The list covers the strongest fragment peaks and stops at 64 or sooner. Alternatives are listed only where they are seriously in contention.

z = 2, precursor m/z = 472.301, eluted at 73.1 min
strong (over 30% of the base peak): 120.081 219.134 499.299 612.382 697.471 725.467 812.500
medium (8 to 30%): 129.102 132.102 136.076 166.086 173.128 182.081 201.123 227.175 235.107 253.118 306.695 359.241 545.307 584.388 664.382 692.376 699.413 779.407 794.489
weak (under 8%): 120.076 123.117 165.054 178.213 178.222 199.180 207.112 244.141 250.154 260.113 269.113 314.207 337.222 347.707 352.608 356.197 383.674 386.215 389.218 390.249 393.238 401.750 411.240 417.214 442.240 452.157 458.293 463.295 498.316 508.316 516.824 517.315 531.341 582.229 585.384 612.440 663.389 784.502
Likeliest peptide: SRAAILLSI
Estimated confidence: likely
Alternative assignments: RTQILLSL - long shot
The evidence is split between these peptides.
Neutral mass: 942.587 Da
Peak annotations for the first candidate:
132.102 → y1
219.134 → y2
244.141 → b2
386.215 → b4
499.299 → b5
250.154 → b5 2+
612.382 → b6
306.695 → b6 2+
725.467 → b7
812.500 → b8
201.123 → y2-H2O
314.207 → y3-H2O
794.489 → b8-H2O
584.388 → a6
697.471 → a7
784.502 → a8
463.295 → parent-H2O 2+
199.180 → int IL-CO
227.175 → int IL

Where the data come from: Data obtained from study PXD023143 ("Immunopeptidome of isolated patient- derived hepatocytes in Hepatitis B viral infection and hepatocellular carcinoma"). Sample from Homo sapiens. The sample: extract: HLA-I bound peptides (immunoprecipitation). Undigested sample; no protease applied. Fragmentation by HCD; spectra measured on Orbitrap Fusion Lumos.